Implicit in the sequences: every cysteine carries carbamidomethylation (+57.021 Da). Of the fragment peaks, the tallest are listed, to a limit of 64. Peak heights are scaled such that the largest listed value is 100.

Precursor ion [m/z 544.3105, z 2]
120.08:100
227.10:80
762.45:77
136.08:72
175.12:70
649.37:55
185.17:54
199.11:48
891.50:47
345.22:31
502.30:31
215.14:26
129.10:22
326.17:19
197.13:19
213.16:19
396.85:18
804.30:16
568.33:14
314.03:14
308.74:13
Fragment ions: 120.08 is Imm-F, 227.10 is PE internal, 762.45 is y6, 175.12 is y1, 649.37 is y5, 199.11 is PE-CO internal, 891.50 is y7, 502.30 is y4, 326.17 is b3, 197.13 is b2
Rank 1: VPELFVVER (high)
Monoisotopic mass: 1086.6073 Da | Error: -0.8 ppm | Backbone bonds with an ion: 5 of 8 | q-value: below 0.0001 | Protein: Aminodeoxychorismate synthase component 1 (pabB, B4EYB9) | Residues: 329-337 | Observed mass: 1086.606 Da | Residues the ladder does not order: V1-P2, V6-E8

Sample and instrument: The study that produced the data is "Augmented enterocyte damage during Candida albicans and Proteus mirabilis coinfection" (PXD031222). The study's record names Candida albicans and Proteus mirabilis HI4320. Sample conditions: strain: HI4320; medium: KBM cell culture medium; treatment: none (unconditioned medium); time: 5 h. The enzyme used for digestion was trypsin. Spectra from Q Exactive HF.